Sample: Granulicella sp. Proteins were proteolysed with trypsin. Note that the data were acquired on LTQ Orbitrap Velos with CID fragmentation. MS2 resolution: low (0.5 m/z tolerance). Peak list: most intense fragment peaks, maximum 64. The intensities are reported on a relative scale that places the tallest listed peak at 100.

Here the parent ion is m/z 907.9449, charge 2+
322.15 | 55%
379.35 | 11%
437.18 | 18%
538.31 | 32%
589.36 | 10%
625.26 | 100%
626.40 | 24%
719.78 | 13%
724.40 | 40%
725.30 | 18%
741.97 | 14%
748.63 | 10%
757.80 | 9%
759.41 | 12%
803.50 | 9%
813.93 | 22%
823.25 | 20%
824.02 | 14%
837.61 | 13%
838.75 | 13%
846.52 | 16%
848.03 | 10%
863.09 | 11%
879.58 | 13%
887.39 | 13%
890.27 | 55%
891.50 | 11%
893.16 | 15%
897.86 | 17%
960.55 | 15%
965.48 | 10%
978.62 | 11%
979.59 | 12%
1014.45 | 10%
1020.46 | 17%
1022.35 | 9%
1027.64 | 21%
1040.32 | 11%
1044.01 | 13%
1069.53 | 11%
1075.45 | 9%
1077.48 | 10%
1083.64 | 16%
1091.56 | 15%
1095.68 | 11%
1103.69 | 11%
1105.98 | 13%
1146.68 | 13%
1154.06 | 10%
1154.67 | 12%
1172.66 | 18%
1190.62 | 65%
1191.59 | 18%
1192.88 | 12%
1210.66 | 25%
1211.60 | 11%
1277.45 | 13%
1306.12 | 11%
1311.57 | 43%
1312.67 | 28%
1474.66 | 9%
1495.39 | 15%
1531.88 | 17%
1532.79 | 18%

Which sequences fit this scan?
GILGYTDEELVSTDFR (near certain, 99%)

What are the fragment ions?
322.15	y2
437.18	y3
538.31	y4
625.26	y5
626.40	y5 isotope
724.40	y6
725.30	y6 isotope
823.25	y14++
837.61	y7
879.58	y15++
960.55	b9-H2O
978.62	b9
1077.48	y9-H2O
1091.56	b10
1095.68	y9
1172.66	b11-H2O
1190.62	b11
1191.59	b11 isotope
1210.66	y10
1211.60	y10 isotope
1311.57	y11
1312.67	y11 isotope
1474.66	y12
1531.88	y13
1532.79	y13 isotope

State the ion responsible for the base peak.
For m/z 625.26, the assignment is y5: the last 5 residues (STDFR), charge 1+.

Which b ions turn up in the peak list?
b9, b10 and b11.

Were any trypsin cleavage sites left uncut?
Missed sites: 0.